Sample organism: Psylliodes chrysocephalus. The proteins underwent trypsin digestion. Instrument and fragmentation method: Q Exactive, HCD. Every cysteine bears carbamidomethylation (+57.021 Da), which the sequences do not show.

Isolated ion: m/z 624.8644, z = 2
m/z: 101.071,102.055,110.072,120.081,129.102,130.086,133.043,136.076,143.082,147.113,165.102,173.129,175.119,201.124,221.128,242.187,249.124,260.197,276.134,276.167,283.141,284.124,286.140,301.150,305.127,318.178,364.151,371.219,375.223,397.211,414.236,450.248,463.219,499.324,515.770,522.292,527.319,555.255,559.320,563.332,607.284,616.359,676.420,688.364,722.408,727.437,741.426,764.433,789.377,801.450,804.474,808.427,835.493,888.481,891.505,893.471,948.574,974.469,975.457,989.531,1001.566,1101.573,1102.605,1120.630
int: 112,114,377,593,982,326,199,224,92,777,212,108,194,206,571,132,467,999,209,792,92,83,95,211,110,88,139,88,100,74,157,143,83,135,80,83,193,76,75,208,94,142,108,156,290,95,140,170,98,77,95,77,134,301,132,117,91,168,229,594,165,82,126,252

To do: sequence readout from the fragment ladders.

Precursor (2+) at m/z 624.8644: neutral mass 1247.714 Da.

Reading from the C-terminal end, the y series starts at water plus a proton (19.018):
y1 147.113: +128.095 = K
y2 260.197: +113.084 = L/I
y3 375.223: +115.026 = D
y4 522.292: +147.069 = F
y6 722.408: +200.116 = a gap consistent with L/I + S, or T + V
y7 835.493: +113.085 = L/I
y8 948.574: +113.081 = L/I
y10 1120.630: +172.056 = a gap consistent with D + G
What is left from the last y ion to MH+: 128.09 = K

For the b series, read from the N-terminus and start from a proton (1.007):
b(n) 301.150: +300.143 = residues not identified by this step
b(n) 414.236: +113.086 = L/I
b(n) 527.319: +113.083 = L/I
b(n) 727.437: +200.118 = a gap consistent with L/I + S, or T + V
b(n) 989.531: +262.094 = a gap consistent with D + F, or M + M
b(n) 1102.605: +113.074 = L/I
Mass difference, last b ion to MH+ minus H2O: 128.11 = K

The steps fix K<gap 172.056>LL<gap 200.118>FDLK, where a mass stands for residues that they leave open. Each L may be isoleucine.

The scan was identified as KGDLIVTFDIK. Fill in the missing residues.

172.056 = GD (calculated 172.048)
200.118 = VT (calculated 200.116)
Peptide mass: 1247.713 Da (calculated).

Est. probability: 99%
Labelled peaks: 120.08 is immonium F; 129.10 is y1-H2O; 130.09 is y1-NH3; 147.11 is y1; 242.19 is y2-H2O; 260.20 is y2; 283.14 is b3-H2O; 284.12 is b3-NH3; 286.14 is GDL internal; 301.15 is b3; 364.15 is TFD internal; 375.22 is y3; 397.21 is b4-NH3; 414.24 is b4; 463.22 is VTFD internal; 499.32 is a5; 522.29 is y4; 527.32 is b5; 722.41 is y6; 727.44 is b7; 835.49 is y7; 948.57 is y8; 989.53 is b9; 1102.61 is b10; 1120.63 is y10